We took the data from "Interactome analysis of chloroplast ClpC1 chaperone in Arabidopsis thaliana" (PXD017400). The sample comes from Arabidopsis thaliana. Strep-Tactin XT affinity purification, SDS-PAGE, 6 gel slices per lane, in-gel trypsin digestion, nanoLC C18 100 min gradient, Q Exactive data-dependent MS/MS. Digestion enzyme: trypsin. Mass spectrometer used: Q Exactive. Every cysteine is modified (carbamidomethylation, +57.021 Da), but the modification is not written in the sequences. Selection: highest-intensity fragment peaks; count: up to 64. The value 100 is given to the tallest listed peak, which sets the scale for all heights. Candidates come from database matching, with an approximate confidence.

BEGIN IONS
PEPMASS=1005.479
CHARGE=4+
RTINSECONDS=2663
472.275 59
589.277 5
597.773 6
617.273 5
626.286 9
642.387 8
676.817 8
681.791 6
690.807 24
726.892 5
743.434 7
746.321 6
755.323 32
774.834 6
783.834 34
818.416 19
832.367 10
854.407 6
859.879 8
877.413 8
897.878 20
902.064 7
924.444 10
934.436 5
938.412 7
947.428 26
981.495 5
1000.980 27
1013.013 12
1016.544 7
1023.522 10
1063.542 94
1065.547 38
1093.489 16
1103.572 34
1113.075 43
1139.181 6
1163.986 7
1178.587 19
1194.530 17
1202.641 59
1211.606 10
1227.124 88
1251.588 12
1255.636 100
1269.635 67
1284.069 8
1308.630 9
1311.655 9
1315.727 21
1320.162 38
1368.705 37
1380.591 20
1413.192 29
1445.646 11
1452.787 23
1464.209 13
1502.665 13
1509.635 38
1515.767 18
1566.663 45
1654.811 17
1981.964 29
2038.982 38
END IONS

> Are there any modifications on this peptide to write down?
Yep: oxidation on M4.

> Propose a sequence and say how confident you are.
GKEM[Oxidation]SKAESETGEEGPMVTESDIQHIVSSWTGIPVEK
Confidence: secure

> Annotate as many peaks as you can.
- 472.275: y4
- 642.387: y6
- 743.434: y7
- 1016.544: y9
- 1103.572: y10
- 1202.641: y11
- 1315.727: y12
- 1452.787: y13
- 726.892: y13 2+
- 1013.013: y18 2+
- 1063.542: y19 2+
- 1113.075: y20 2+
- 1178.587: y21 2+
- 1227.124: y22 2+
- 818.416: y22 3+
- 1255.636: y23 2+
- 1320.162: y24 2+
- 1413.192: y26 2+
- 877.413: b8
- 1093.489: b10
- 1194.530: b11
- 597.773: b11 2+
- 626.286: b12 2+
- 1380.591: b13
- 690.807: b13 2+
- 1509.635: b14
- 755.323: b14 2+
- 1566.663: b15
- 783.834: b15 2+
- 832.367: b16 2+
- 897.878: b17 2+
- 947.428: b18 2+
- 1284.069: b24 2+
- 902.064: b25 3+
- 1311.655: y24-NH3 2+
- 617.273: b12-H2O 2+
- 681.791: b13-H2O 2+
- 1445.646: b14-CH4SO
- 746.321: b14-H2O 2+
- 1502.665: b15-CH4SO
- 774.834: b15-H2O 2+
- 938.412: b18-H2O 2+
- 1000.980: precursor-H2O 4+

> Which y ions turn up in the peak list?
y4, y6, y7, y9, y10, y11, y12, y13, y18, y19, y20, y21, y22, y23, y24 and y26.